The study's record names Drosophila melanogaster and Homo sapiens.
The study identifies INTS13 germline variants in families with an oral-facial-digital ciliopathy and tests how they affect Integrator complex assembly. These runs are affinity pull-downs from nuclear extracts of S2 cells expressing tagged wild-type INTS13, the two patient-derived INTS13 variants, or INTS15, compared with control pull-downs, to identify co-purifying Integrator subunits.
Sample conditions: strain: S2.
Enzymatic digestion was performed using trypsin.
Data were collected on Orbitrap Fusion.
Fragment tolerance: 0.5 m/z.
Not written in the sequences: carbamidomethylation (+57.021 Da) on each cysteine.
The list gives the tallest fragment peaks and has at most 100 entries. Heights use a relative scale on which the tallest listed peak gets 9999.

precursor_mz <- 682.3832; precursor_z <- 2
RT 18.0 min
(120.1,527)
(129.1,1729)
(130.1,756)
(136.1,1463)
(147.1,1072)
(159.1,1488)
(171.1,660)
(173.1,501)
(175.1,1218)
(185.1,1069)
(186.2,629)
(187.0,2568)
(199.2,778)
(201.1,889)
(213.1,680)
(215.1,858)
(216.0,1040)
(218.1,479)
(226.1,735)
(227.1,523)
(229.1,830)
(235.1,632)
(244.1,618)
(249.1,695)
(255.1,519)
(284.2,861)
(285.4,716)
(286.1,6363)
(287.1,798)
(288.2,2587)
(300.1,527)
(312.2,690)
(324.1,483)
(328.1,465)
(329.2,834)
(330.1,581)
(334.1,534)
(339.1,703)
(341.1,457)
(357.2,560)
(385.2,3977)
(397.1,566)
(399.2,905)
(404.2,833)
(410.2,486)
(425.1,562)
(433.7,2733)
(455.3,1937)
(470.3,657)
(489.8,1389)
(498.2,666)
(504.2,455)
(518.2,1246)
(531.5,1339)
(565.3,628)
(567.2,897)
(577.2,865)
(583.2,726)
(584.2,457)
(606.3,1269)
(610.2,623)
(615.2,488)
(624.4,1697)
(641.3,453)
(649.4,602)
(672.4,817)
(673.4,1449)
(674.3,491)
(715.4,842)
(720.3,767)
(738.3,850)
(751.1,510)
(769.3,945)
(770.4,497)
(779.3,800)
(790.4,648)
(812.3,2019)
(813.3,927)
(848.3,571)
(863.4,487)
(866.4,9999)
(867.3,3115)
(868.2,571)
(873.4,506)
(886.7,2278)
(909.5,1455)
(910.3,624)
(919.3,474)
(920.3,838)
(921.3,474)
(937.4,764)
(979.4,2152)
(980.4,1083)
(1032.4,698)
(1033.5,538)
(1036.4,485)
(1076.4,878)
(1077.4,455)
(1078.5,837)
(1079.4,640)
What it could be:
1. DAVVLPPSTSIHK (0.99)
Modifications: none
Formula: C61H102N16O19
Monoisotopic mass: 1362.7507 Da
Precursor mass error: +0.8 ppm
Explained intensity: 42%
Cleavages seen: 9 of 12
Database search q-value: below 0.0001
Order taken from the database: D1-A2, T9-I11
Fragment ions: y1 147.1, y2 284.2, y6 672.4, y7 769.3, y8 866.4, y8 2+ 433.7, y9 979.4, y10 1078.5, b2 187.0, b3 286.1, b4 385.2, b5 498.2, b8 779.3, y1-H2O 129.1, b6-H2O 577.2, a2 159.1, a4 357.2, a5 470.3, prec-H2O 2+ 673.4, y7 isotope 770.4, y8 isotope 867.3, y9 isotope 980.4, y10 isotope 1079.4